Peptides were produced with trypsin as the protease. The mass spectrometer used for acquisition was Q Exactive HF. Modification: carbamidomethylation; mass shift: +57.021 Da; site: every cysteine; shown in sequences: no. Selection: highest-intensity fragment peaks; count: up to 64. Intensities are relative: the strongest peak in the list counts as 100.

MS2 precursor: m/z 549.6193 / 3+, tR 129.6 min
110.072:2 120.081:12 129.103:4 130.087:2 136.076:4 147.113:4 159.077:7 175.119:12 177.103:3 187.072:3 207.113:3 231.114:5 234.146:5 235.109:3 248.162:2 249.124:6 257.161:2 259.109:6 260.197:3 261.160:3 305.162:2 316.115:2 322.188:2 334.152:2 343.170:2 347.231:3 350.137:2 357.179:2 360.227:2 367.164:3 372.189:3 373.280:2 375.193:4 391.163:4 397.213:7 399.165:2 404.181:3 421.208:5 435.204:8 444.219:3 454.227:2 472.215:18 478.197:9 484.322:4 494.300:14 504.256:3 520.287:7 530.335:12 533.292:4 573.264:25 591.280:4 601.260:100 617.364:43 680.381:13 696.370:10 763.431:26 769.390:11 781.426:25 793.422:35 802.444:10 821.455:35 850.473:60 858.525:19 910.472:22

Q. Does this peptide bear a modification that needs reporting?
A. The answer is no.

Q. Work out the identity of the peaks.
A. y1 +K 147.113 | y2 +L 260.197 | y3 +I 373.280 | y6 +FDQ 763.431 | y7 +S 850.473 | b3 +RGE 343.170 | b4 +E 472.215 | b5 +E 601.260 | y1-18 129.103 | y1-17 130.087 | y4-17 484.322 | a4 444.219 | a5 573.264 | internal-GEE 316.115 | internal-SFD 350.137 | internal-DQI 357.179 | internal-FDQ 391.163 | internal-SFDQ 478.197 | imm. F 120.081

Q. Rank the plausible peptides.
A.
- RGEEEPVSFDQILK, probability 0.99

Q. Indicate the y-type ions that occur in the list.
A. y1, y2, y3, y6 and y7.

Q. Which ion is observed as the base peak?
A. mz=601.260; ion=b5; description=the first 5 residues (RGEEE), charge 1+

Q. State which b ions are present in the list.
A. b3, b4 and b5.